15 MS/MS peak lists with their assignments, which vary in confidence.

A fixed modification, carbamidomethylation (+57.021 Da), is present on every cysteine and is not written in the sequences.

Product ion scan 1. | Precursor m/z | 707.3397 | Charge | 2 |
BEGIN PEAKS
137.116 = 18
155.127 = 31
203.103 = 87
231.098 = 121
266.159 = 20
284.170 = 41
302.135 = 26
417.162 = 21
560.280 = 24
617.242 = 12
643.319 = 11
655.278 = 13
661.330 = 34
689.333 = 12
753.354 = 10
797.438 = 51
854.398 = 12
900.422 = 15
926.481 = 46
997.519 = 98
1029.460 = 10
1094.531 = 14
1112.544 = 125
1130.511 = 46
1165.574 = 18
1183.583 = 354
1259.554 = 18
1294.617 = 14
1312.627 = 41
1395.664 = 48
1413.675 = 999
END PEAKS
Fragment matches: 1413.675 [precursor], 1183.583 [y10], 1112.544 [y9], 231.098 [b2], 997.519 [y8], 203.103 [a2], 797.438 [y6], 1130.511 [b10], 926.481 [y7], 284.170 [y2], 1312.627 [y11], 661.330 [y5], 155.127 [y1], 302.135 [b3], 560.280 [y4], 417.162 [b4], 266.159 [y2-H2O], 137.116 [y1-H2O], 1165.574 [y10-H2O], 1259.554 [b11], 1294.617 [y11-H2O], 1094.531 [y9-H2O], 854.398 [b8], 617.242 [b6], 643.319 [y5-H2O], 753.354 [b7]
Peptide call: TEADAEK(+8)TFEEK(+8)
Certainty: 0.99
Elemental formula: C47[13C]12H92N10[15N]4O25

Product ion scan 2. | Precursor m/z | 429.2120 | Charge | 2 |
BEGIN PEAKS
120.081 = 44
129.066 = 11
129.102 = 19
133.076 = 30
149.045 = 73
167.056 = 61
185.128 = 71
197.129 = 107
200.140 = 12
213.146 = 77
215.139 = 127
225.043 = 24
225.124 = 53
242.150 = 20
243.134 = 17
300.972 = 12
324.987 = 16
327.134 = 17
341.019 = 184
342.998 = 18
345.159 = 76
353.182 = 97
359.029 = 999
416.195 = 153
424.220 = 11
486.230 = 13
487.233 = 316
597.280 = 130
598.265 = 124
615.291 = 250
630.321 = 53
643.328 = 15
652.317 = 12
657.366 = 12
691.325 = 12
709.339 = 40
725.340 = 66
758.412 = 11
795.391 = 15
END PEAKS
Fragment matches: 487.233 [y4], 615.291 [y5], 416.195 [y3], 215.139 [a2], 598.265 [y5-NH3], 353.182 [b3-H2O], 345.159 [y2], 185.128 [y1], 225.124 [b2-H2O], 243.134 [b2], 424.220 [b4-H2O]
Peptide call: ELQAACR(+10)
Certainty: 0.99
Elemental formula: C27[13C]6H58N8[15N]4O12S

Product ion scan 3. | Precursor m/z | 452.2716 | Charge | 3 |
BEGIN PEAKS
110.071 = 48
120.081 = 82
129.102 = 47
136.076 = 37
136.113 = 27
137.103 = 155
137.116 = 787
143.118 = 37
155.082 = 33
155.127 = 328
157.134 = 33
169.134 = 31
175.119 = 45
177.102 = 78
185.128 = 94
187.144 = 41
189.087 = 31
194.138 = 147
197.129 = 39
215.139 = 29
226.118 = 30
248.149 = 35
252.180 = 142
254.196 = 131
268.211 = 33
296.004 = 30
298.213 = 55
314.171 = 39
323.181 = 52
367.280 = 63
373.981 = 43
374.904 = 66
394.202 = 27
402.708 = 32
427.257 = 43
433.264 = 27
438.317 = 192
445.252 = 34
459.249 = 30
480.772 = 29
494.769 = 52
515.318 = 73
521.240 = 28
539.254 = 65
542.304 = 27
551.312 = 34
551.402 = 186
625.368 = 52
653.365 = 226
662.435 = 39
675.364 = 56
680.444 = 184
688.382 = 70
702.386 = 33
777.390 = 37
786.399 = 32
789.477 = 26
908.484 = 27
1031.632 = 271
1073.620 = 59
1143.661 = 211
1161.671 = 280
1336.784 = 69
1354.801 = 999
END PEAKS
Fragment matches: 1354.801 [precursor], 137.116 [y1-H2O], 155.127 [y1], 1161.671 [y10], 1143.661 [y10-H2O], 438.317 [y4], 551.402 [y5], 680.444 [y6], 194.138 [b2], 254.196 [y2], 539.254 [b5], 367.280 [y3], 675.364 [b6], 298.213 [LAL internal], 494.769 [b9^2], 323.181 [b3], 427.257 [ELAL internal], 314.171 [ELA internal], 662.435 [y6-H2O], 551.312 [b10^2], 786.399 [b7-H2O], 402.708 [b7^2], 459.249 [b8^2], 521.240 [b5-H2O], 433.264 [y11^3], 542.304 [b10-H2O^2]
Peptide call: GK(+8)ESEK(+8)ELALVK(+8)
Certainty: 0.99
Elemental formula: C40[13C]18H103N9[15N]6O20

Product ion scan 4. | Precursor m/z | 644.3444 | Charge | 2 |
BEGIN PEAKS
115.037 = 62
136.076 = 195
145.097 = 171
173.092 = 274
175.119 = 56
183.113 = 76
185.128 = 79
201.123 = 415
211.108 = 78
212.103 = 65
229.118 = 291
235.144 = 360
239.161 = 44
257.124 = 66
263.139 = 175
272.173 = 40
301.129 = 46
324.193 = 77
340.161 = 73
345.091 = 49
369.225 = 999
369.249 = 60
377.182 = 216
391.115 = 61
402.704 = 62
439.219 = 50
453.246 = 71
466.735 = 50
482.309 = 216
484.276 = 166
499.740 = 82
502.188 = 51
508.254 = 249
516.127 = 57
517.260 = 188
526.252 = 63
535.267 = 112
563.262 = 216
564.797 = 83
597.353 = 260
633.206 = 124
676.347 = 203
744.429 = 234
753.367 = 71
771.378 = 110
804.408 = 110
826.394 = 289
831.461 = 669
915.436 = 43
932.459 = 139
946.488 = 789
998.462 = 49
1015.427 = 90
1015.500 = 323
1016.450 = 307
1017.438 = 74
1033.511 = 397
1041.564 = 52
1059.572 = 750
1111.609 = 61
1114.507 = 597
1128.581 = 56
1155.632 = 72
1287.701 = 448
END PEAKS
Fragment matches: 946.488 [y8], 1059.572 [y9], 831.461 [y7], 201.123 [a2], 229.118 [b2], 744.429 [y6], 484.276 [y4], 804.408 [b7], 185.128 [y1], 211.108 [b2-H2O], 324.193 [b3-H2O], 526.252 [b5-H2O], 369.249 [y3], 1041.564 [y9-H2O], 439.219 [b4-H2O]
Peptide call: EVLDSFLDLAR(+10)
Certainty: 0.99
Elemental formula: C51[13C]6H92N10[15N]4O19

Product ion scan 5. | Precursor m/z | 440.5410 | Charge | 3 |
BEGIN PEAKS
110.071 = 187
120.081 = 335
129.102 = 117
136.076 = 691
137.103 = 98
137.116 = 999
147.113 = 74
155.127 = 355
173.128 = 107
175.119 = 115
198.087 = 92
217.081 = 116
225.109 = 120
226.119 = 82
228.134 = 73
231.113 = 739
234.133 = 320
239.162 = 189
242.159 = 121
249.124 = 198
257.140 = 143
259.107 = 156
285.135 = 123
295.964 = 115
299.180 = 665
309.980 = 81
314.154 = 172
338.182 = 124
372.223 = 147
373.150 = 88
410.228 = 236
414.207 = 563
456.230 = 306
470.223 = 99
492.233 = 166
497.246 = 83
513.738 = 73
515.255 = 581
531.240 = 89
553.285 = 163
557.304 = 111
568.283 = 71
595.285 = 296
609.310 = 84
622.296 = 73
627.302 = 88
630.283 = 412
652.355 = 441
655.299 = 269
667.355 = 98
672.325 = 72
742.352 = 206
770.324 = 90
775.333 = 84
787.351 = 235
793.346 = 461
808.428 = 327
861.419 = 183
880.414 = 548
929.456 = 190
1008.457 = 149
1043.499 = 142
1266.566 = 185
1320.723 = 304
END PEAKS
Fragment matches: 137.116 [y1-H2O], 136.076 [imm Y], 299.180 [y3], 515.255 [y5], 414.207 [y4], 793.346 [y7], 630.283 [y6], 155.127 [y1], 120.081 [imm F], 456.230 [y8-H2O^2], 787.351 [b6-H2O], 249.124 [a2], 929.456 [y8], 259.107 [b2-H2O], 1043.499 [y9], 242.159 [y2], 217.081 [DT internal], 373.150 [b3-H2O], 775.333 [y7-H2O], 497.246 [y5-H2O], 513.738 [y9-NH3^2], 672.325 [b5-H2O]
Peptide call: EFNK(+8)YDTDGSK(+8)
Certainty: 0.99
Elemental formula: C44[13C]12H82N10[15N]4O22

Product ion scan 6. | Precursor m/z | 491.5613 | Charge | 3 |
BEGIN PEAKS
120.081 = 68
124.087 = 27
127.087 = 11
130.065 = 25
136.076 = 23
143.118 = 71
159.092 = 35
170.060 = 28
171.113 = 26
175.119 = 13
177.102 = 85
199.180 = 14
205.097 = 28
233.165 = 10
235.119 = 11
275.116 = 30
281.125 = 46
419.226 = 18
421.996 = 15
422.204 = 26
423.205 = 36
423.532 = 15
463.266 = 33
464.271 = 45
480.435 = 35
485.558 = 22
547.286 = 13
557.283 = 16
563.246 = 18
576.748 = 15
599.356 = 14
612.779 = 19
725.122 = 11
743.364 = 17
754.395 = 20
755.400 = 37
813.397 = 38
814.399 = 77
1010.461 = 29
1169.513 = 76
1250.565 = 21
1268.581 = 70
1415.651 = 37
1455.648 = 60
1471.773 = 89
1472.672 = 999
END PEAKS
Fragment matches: 1472.672 [precursor], 177.102 [a2], 1169.513 [y10], 1268.581 [y11], 120.081 [imm F], 1415.651 [y12], 205.097 [b2], 485.558 [precursor-H2O^3], 1250.565 [y11-H2O], 576.748 [y10-NH3^2], 423.532 [y11^3], 175.119 [y1], 547.286 [y5]
Peptide call: GFVDDIIQPSSTR + a calcium ion in place of two protons (+37.947 Da) (site open)
Certainty: 0.40

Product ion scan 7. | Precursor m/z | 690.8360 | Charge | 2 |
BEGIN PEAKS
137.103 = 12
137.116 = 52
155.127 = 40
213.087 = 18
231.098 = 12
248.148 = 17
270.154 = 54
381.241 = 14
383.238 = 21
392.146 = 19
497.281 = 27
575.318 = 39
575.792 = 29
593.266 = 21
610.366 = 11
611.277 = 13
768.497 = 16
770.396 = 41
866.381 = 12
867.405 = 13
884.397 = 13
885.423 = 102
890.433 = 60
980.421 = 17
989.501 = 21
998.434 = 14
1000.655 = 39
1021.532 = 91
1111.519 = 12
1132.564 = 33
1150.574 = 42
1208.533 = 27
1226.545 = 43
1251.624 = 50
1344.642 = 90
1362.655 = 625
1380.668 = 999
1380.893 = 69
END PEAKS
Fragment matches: 1380.668 [precursor], 885.423 [y7], 1021.532 [y8], 270.154 [y2], 137.116 [y1-H2O], 1251.624 [y10], 1226.545 [b10], 1150.574 [y9], 770.396 [y6], 155.127 [y1], 1132.564 [y9-H2O], 575.792 [y9^2], 1208.533 [b10-H2O], 497.281 [y4], 593.266 [b5-H2O], 383.238 [y3], 213.087 [b2-H2O], 980.421 [b8-H2O], 998.434 [b8], 611.277 [b5], 867.405 [y7-H2O], 884.397 [b7], 1111.519 [b9], 866.381 [b7-H2O], 231.098 [b2], 610.366 [y5]
Peptide call: ETEK(+8)DCLNLDK(+8)
Certainty: 0.99
Elemental formula: C43[13C]12H93N11[15N]4O23S

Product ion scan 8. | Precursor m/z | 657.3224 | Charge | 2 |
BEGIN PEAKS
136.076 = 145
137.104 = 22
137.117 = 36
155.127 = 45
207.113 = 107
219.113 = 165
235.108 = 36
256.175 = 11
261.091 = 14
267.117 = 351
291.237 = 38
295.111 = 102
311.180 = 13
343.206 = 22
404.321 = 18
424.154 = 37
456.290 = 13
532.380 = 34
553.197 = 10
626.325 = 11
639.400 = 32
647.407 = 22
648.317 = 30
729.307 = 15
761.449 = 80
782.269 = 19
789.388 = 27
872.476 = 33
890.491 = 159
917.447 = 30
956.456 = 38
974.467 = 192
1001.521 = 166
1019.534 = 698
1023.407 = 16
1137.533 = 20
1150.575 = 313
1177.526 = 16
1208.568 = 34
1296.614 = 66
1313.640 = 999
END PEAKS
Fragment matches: 1313.640 [precursor], 1019.534 [y8], 267.117 [a2], 1150.575 [y9], 1001.521 [y8-H2O], 890.491 [y7], 136.076 [imm Y], 295.111 [b2], 761.449 [y6], 155.127 [y1], 291.237 [y2], 424.154 [b3], 137.117 [y1-H2O], 532.380 [y4], 872.476 [y7-H2O], 648.317 [precursor-H2O^2], 647.407 [y5], 782.269 [b6], 404.321 [y3], 1023.407 [b8], 261.091 [ME internal], 553.197 [b4]
Peptide call: YMEENDQLK(+8)K(+8)
Certainty: 0.99
Elemental formula: C43[13C]12H88N10[15N]4O20S

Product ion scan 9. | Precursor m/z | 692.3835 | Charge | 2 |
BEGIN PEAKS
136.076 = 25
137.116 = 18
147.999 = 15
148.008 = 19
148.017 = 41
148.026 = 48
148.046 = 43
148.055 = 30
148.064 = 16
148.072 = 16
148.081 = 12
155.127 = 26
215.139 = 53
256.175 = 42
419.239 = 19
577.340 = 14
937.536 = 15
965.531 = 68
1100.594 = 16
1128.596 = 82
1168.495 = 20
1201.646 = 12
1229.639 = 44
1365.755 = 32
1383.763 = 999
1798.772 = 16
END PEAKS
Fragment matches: 1383.763 [precursor], 1128.596 [b10], 965.531 [b9], 1229.639 [b11], 256.175 [y2], 155.127 [y1], 136.076 [imm Y], 419.239 [y3], 137.116 [y1-H2O], 1100.594 [a10], 937.536 [a9], 577.340 [y10^2], 1201.646 [a11]
Peptide call: TETIR(+10)PASVYTK(+8)
Certainty: 0.85
Elemental formula: C48[13C]12H100N10[15N]6O20

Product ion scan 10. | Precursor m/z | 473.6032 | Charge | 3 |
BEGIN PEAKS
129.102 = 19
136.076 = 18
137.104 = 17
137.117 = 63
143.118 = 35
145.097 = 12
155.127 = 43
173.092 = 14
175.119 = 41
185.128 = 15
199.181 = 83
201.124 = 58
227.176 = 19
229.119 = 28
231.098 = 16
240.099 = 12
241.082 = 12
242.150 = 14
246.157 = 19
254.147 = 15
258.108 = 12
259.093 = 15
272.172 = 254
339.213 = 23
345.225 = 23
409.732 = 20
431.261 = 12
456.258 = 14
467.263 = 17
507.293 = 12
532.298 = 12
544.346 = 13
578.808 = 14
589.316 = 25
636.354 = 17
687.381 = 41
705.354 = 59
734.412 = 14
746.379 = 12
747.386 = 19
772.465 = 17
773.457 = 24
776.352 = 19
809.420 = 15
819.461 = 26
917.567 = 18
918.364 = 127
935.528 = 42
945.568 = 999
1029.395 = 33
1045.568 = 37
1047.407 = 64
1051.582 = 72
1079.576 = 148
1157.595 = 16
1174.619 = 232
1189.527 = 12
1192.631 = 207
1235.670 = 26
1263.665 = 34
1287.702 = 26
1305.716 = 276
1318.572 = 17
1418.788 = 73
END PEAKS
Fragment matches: 1305.716 [y10], 1174.619 [y9-H2O], 1192.631 [y9], 199.181 [a2], 137.117 [y1-H2O], 155.127 [y1], 935.528 [y7], 1045.568 [y8-H2O], 1287.702 [y10-H2O], 227.176 [b2], 136.076 [imm Y], 636.354 [y5], 772.465 [y6], 532.298 [y8^2]
Peptide call: LLEQYK(+8)EESK(+8)K(+8)
Certainty: 0.99
Elemental formula: C44[13C]18H103N9[15N]6O21

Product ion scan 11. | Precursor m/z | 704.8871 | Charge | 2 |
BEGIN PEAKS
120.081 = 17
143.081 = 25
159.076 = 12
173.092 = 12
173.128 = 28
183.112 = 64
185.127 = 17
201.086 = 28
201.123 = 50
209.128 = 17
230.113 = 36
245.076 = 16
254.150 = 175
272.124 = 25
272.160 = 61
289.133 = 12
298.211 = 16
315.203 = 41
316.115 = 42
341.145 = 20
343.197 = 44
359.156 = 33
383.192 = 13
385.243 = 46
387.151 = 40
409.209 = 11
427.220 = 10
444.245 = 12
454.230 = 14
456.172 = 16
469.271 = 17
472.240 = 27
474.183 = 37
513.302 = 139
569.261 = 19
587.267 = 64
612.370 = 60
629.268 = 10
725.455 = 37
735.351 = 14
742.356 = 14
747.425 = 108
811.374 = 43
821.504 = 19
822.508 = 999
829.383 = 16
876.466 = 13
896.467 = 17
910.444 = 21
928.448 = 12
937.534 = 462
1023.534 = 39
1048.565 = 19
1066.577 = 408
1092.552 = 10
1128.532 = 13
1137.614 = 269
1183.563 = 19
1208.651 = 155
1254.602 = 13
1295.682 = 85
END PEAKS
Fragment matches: 822.508 [y7], 937.534 [y8], 1066.577 [y9], 1137.614 [y10], 254.150 [b3-H2O], 1208.651 [y11], 513.302 [y4], 1295.682 [y12], 183.112 [b2-H2O], 587.267 [b6], 272.160 [b3], 612.370 [y5], 201.123 [b2], 385.243 [y3], 343.197 [b4], 316.115 [AED internal], 315.203 [a4], 387.151 [AAED internal], 725.455 [y6], 230.113 [SAA internal], 359.156 [SAAE internal], 173.128 [a2], 201.086 [AE internal], 472.240 [b5], 272.124 [AAE internal], 143.081 [AA internal], 1048.565 [y9-H2O], 569.261 [b6-H2O], 185.127 [y1], 469.271 [y8^2], 896.467 [b9], 245.076 [ED internal], 298.211 [y2], 454.230 [b5-H2O], 444.245 [a5], 173.092 [AE-CO internal], 159.076 [SA internal]
Peptide call: LSAAEDPLVQSLR(+10)
Certainty: 0.99
Elemental formula: C54[13C]6H103N13[15N]4O21

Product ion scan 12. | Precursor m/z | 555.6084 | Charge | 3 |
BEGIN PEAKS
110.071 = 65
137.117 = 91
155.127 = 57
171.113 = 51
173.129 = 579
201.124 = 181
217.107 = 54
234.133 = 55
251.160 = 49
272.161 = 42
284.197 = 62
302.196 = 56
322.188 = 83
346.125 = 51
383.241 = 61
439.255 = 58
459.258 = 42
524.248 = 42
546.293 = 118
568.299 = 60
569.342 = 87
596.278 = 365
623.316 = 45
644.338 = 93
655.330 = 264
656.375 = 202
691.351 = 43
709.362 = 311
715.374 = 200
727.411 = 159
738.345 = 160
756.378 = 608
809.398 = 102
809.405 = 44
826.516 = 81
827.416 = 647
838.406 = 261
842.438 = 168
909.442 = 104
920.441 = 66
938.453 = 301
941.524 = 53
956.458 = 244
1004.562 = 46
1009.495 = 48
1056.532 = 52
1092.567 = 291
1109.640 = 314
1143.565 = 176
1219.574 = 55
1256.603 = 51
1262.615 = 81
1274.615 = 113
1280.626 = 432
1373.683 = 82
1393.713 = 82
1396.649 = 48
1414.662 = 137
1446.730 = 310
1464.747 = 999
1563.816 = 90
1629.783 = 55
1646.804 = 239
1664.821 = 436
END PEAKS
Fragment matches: 827.416 [y7], 756.378 [y6], 1664.821 [precursor], 596.278 [b5], 709.362 [b6], 938.453 [y8-H2O], 655.330 [y5], 838.406 [b7], 956.458 [y8], 1414.662 [y12], 909.442 [b8], 137.117 [y1-H2O], 110.071 [imm H], 568.299 [y4], 439.255 [y3], 155.127 [y1], 302.196 [y2], 234.133 [b2-NH3], 346.125 [TED internal], 251.160 [b2], 1396.649 [y12-H2O], 809.405 [y7-H2O], 691.351 [b6-H2O]
Peptide call: NK(+8)TEDLEATSEHFK(+8)
Certainty: 0.99
Elemental formula: C58[13C]12H109N15[15N]4O27

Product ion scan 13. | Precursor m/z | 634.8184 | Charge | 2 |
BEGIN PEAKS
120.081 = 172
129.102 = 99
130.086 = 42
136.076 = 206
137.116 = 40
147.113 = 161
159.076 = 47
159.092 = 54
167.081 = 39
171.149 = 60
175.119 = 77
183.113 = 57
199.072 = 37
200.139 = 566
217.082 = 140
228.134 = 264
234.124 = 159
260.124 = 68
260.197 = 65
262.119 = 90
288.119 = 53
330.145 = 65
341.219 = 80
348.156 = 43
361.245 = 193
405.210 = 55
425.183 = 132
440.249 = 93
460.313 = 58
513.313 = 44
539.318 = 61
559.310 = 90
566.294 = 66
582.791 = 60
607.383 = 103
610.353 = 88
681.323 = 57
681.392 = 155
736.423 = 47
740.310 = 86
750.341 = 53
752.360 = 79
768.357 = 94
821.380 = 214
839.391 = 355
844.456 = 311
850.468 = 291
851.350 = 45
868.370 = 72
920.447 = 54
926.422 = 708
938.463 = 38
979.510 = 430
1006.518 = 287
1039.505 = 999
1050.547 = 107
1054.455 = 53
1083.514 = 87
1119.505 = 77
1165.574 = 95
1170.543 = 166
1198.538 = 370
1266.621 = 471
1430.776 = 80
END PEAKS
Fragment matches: 844.456 [y8], 136.076 [imm Y], 120.081 [imm F], 234.124 [a2], 681.392 [y7], 425.183 [b3], 440.249 [y4], 262.119 [b2], 610.353 [y6], 539.318 [y5]
Peptide call: NFYYAAVPSAR(+10)
Certainty: 0.95
Elemental formula: C53[13C]6H83N11[15N]4O16

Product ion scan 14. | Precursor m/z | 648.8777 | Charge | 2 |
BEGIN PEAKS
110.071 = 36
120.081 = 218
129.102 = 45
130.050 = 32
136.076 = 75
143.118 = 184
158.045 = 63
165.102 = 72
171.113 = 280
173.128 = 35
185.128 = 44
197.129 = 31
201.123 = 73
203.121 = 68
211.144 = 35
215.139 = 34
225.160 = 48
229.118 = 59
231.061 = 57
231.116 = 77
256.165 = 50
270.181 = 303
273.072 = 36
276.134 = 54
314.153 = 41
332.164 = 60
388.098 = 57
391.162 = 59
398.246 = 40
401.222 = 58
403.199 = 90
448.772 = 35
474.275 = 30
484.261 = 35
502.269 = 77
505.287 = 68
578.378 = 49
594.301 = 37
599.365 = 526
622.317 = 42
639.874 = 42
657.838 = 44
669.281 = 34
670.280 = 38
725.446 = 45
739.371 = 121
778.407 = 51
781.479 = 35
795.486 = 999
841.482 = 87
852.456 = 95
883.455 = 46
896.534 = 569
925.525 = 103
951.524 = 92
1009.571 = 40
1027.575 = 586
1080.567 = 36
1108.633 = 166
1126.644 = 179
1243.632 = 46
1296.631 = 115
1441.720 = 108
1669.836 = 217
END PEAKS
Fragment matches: 795.486 [y7], 1027.575 [y9], 896.534 [y8], 599.365 [y5], 270.181 [b3], 171.113 [b2], 120.081 [imm F], 143.118 [a2], 1126.644 [y10], 1108.633 [y10-H2O], 502.269 [b5], 231.116 [VM internal], 505.287 [y9-H2O^2], 203.121 [VM-CO internal], 332.164 [VMT internal], 401.222 [b4], 639.874 [precursor-H2O^2], 314.153 [VMT-H2O internal], 398.246 [y7^2], 1009.571 [y9-H2O], 448.772 [y8^2], 211.144 [PL internal], 484.261 [b5-H2O], 197.129 [PV internal], 474.275 [a5]
Peptide call: AVVMTPVPLFSK(+8)
Certainty: 0.90
Elemental formula: C55[13C]6H101N11[15N]2O15S

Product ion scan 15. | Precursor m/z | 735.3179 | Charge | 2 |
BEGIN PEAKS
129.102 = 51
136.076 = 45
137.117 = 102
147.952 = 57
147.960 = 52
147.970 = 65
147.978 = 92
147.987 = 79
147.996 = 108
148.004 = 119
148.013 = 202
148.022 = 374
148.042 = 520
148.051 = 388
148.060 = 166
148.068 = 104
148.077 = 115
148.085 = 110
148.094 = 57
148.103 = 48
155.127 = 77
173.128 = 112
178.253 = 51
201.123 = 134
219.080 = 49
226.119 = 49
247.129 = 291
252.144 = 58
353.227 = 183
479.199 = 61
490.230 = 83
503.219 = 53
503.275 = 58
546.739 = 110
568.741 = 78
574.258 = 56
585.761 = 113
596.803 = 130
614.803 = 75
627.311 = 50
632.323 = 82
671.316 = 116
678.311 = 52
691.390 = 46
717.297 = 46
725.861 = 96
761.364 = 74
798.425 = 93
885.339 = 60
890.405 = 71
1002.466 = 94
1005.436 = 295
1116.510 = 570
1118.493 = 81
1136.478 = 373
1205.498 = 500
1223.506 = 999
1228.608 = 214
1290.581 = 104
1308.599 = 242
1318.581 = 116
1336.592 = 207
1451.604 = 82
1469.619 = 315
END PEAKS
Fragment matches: 1223.506 [b10], 1205.498 [b10-H2O], 1136.478 [b9], 1469.619 [precursor], 1005.436 [b8], 247.129 [y2], 1308.599 [a11], 1336.592 [b11], 1318.581 [b11-H2O], 632.323 [b5], 568.741 [b9^2], 761.364 [b6], 890.405 [b7], 503.275 [b4], 252.144 [b2], 503.219 [b8^2]
Peptide call: DK(+8)K(+8)DEEEDMSLD
Certainty: 0.99
Elemental formula: C45[13C]12H92N10[15N]4O28S

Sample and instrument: Sample from Homo sapiens. The study identifies proteins that interact with PD-1 in Jurkat T cells expressing Twin-Strep-tagged PD-1 after contact with SILAC heavy-labelled Raji B cells, expressing or lacking PD-L1, that present the superantigen SEE. Cells were analysed before stimulation and after 2 min of stimulation, in three independent replicates. The peptides come from proteins digested with trypsin. Acquired on Orbitrap Fusion Lumos. Charge deconvolution was applied to those fragments whose charge was readable.